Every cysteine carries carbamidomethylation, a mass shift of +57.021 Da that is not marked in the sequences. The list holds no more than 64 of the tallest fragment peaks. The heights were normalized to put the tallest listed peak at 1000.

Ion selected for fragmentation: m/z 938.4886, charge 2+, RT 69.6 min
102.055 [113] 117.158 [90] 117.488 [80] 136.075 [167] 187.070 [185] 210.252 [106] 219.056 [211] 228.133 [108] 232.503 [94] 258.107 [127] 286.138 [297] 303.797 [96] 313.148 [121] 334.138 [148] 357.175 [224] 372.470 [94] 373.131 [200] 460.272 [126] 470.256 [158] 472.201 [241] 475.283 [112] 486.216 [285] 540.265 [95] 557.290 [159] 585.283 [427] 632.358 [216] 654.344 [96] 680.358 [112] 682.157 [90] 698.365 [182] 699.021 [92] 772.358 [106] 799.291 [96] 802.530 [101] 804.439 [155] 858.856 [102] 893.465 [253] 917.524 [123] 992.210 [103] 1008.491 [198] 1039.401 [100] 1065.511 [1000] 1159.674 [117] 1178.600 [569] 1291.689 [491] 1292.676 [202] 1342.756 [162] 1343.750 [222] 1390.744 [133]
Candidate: LDAGEVIIGDGGFTAALEK - 0.98
Modified residues: none
Precursor error: +0.0 ppm
Backbone bonds with an ion: 9 of 18
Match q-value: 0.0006
From protein: Betaine--homocysteine S-methyltransferase 1-like (LOC116295943, A0A6P8HTN5)
Observed mass: 1874.963 Da
Order not fixed by the main ion series: L1-G4, G11-F13, T14-A15, A16-K19
Ion assignments:
102.055 [113][immonium E] 117.158 [90][unassigned] 117.488 [80][unassigned] 136.075 [167][unassigned] 187.070 [185][DA internal] 210.252 [106][unassigned] 219.056 [211][unassigned] 228.133 [108][unassigned] 232.503 [94][unassigned] 258.107 [127][AGE internal] 286.138 [297][GEV internal] 303.797 [96][unassigned] 313.148 [121][unassigned] 334.138 [148][unassigned] 357.175 [224][b4] 372.470 [94][unassigned] 373.131 [200][DAGE internal] 460.272 [126][y4] 470.256 [158][unassigned] 472.201 [241][unassigned] 475.283 [112][unassigned] 486.216 [285][b5] 540.265 [95][unassigned] 557.290 [159][a6] 585.283 [427][b6] 632.358 [216][y6] 654.344 [96][unassigned] 680.358 [112][b7-H2O] 682.157 [90][unassigned] 698.365 [182][b7] 699.021 [92][unassigned] 772.358 [106][unassigned] 799.291 [96][unassigned] 802.530 [101][unassigned] 804.439 [155][unassigned] 858.856 [102][unassigned] 893.465 [253][y9] 917.524 [123][unassigned] 992.210 [103][unassigned] 1008.491 [198][y10] 1039.401 [100][unassigned] 1065.511 [1000][y11] 1159.674 [117][unassigned] 1178.600 [569][y12] 1291.689 [491][y13] 1292.676 [202][unassigned] 1342.756 [162][unassigned] 1343.750 [222][unassigned] 1390.744 [133][y14]

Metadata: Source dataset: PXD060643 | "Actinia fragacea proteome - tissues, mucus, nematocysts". Sample: Actinia fragacea. Sample details: extract: SDT buffer protein extract, trypsin digest. The peptides come from proteins digested with trypsin. Instrument | Q Exactive HF.